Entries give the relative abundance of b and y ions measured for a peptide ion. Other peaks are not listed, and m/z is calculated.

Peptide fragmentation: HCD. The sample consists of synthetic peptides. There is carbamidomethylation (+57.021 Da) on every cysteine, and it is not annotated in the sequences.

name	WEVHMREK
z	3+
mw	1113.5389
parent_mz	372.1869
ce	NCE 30
#M/Z Intensity Ion
147.113 80 y1
282.152 50 y4++
316.129 20 b2
350.682 999 y5++
400.216 230 y6++
432.257 170 y3
464.737 200 y7++
484.724 50 b7++
563.297 699 y4
700.356 410 y5

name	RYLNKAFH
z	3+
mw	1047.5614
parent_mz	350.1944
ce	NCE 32
#M/Z Intensity Ion
156.077 999 y1
303.145 360 y2
320.172 559 b2
365.206 90 y6++
374.182 180 y3
433.256 290 b3
502.277 130 y4
547.299 170 b4
675.394 30 b5

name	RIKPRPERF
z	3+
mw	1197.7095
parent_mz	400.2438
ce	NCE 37
#M/Z Intensity Ion
166.086 160 y1
248.174 110 b4++
270.192 160 b2
274.645 90 y4++
322.187 190 y2
326.224 240 b5++
398.287 400 b3
401.222 789 y6++
439.272 390 b7++
451.230 150 y3
465.269 210 y7++
495.340 120 b4
521.811 370 y8++
548.283 999 y4
801.437 40 y6

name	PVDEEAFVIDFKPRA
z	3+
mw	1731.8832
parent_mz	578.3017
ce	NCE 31
#M/Z Intensity Ion
197.128 370 b2
309.690 290 y5++
312.155 250 b3
343.209 639 y3
367.203 200 y6++
423.745 290 y7++
441.198 140 b4
471.304 270 y4
473.279 130 y8++
546.814 140 y9++
570.241 190 b5
582.332 190 y10++
618.372 619 y5
641.278 460 b6
646.854 140 y11++
711.375 190 y12++
733.399 999 y6
768.888 819 y13++
788.346 470 b7
818.422 340 y14++
846.483 849 y7
887.415 210 b8
945.552 360 y8
1092.620 220 y9
1163.657 80 y10

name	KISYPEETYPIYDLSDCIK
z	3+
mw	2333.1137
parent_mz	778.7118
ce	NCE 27
#M/Z Intensity Ion
147.113 60 y1
420.228 70 y3
474.737 40 b8++
492.282 170 b4
535.254 100 y4
556.269 50 b9++
589.334 60 b5
604.795 90 b10++
612.302 619 y10++
622.286 290 y5
661.337 40 b11++
693.834 50 y11++
718.377 50 b6
735.371 320 y6
847.420 100 b7
850.398 470 y7
948.467 370 b8
1013.461 999 y8
1094.511 100 b18++
1111.531 569 b9
1126.545 210 y9
1223.598 679 y10
1321.667 160 b11

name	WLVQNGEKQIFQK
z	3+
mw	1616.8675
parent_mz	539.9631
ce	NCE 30
#M/Z Intensity Ion
147.113 190 y1
275.171 90 y2
300.171 150 b2
422.240 150 y3
489.274 60 y8++
535.324 80 y4
546.296 110 y9++
610.325 290 y10++
659.859 999 y11++
663.382 100 y5
716.401 799 y12++
791.477 60 y6
977.541 80 y8
1091.584 190 y9

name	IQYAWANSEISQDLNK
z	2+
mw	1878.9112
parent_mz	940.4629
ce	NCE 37
#M/Z Intensity Ion
147.113 90 y1
242.150 999 b2
261.156 180 y2
374.240 110 y3
405.213 280 b3
489.267 100 y4
617.325 90 y5
704.357 360 y6
817.441 130 y7
946.484 50 y8
1033.516 100 y9
1147.559 130 y10
1218.596 170 y11
1404.675 90 y12

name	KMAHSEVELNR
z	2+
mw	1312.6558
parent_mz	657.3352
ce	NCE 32
#M/Z Intensity Ion
175.119 171 y1
260.143 29 b2
331.180 86 b3
402.246 114 y3
468.239 228 b4
492.249 428 y8++
527.767 342 y9++
531.289 86 y4
555.271 57 b5
593.288 257 y10++
630.357 200 y5
684.313 29 b6
759.400 285 y6
846.432 999 y7
912.424 86 b8
983.490 457 y8
1054.528 428 y9
1139.551 57 b10
1185.568 228 y10

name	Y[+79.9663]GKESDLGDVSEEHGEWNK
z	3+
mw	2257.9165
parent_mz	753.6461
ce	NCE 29
#M/Z Intensity Ion
147.113 230 y1
261.156 260 y2
385.683 250 y6++
429.153 150 b3
447.235 220 y3
450.204 50 y7++
465.684 50 b8++
523.197 140 b9++
607.775 390 y10++
616.248 80 b11++
633.299 380 y5
645.228 50 b5
665.289 70 y11++
693.800 220 y12++
750.342 320 y13++
760.255 579 b6
770.358 340 y6
851.371 180 y15++
873.339 200 b7
899.401 210 y7
906.852 400 b16++
915.892 250 y16++
999.891 260 b17++
1028.443 260 y8
1045.387 999 b9
1056.913 270 b18++
1115.475 569 y9
1144.456 80 b10
1214.544 70 y10
1489.573 60 b13

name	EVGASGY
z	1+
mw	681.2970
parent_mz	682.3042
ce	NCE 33
#M/Z Intensity Ion
182.081 999 y1
229.118 320 b2
239.103 799 y2
286.140 899 b3
326.135 789 y3
357.177 200 b4
397.172 70 y4
454.193 150 y5

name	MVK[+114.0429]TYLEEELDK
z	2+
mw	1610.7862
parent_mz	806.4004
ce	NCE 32
#M/Z Intensity Ion
147.113 130 y1
231.116 90 b2
262.140 310 y2
375.224 160 y3
473.254 370 b3
504.266 180 y4
633.309 130 y5
691.346 360 y10++
740.880 70 y11++
762.352 300 y6
875.436 370 y7
1038.499 679 y8
1139.547 999 y9
1381.685 290 y10